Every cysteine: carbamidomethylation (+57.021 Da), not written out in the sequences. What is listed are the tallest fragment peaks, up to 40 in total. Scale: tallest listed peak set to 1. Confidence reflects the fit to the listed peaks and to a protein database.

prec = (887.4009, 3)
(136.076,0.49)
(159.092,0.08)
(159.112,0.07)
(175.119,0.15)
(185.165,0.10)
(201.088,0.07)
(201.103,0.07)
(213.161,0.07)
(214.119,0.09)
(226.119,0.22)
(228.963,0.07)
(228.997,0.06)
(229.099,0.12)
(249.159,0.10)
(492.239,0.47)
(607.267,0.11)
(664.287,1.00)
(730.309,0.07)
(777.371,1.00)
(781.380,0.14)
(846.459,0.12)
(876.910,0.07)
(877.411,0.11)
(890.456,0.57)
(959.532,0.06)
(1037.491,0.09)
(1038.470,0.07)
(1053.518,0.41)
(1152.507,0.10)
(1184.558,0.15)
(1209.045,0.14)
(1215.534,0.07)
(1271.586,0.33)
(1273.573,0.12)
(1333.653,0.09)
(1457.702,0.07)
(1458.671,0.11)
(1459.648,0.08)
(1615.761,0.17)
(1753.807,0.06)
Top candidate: GSVNNDTGYHGTSVSMYILGDWMR [0.99]
Elemental formula: C114H170N32O38S2
Monoisotopic mass: 2659.1795 Da
Mass error: +0.5 ppm
Bond coverage: 13 of 23
Precursor neutral mass: 2659.181 Da
Annotation:
(136.076,0.49) = imm Y
(159.092,0.08) = imm W
(159.112,0.07) = ?
(175.119,0.15) = y1
(185.165,0.10) = ?
(201.088,0.07) = ?
(201.103,0.07) = ?
(213.161,0.07) = ?
(214.119,0.09) = internal VN
(226.119,0.22) = b3-H2O
(228.963,0.07) = ?
(228.997,0.06) = ?
(229.099,0.12) = ?
(249.159,0.10) = ?
(492.239,0.47) = y3
(607.267,0.11) = y4
(664.287,1.00) = y5
(730.309,0.07) = b15-NH3^2
(777.371,1.00) = y6
(781.380,0.14) = ?
(846.459,0.12) = ?
(876.910,0.07) = y15^2
(877.411,0.11) = y15^2 iso1
(890.456,0.57) = y7
(959.532,0.06) = ?
(1037.491,0.09) = ?
(1038.470,0.07) = ?
(1053.518,0.41) = y8
(1152.507,0.10) = ?
(1184.558,0.15) = y9
(1209.045,0.14) = y21^2
(1215.534,0.07) = ?
(1271.586,0.33) = y10
(1273.573,0.12) = ?
(1333.653,0.09) = ?
(1457.702,0.07) = y12
(1458.671,0.11) = ?
(1459.648,0.08) = ?
(1615.761,0.17) = y14
(1753.807,0.06) = ?

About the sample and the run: Protease for the digest: trypsin. MS instrument: Orbitrap Exploris 480 | fragmentation: HCD.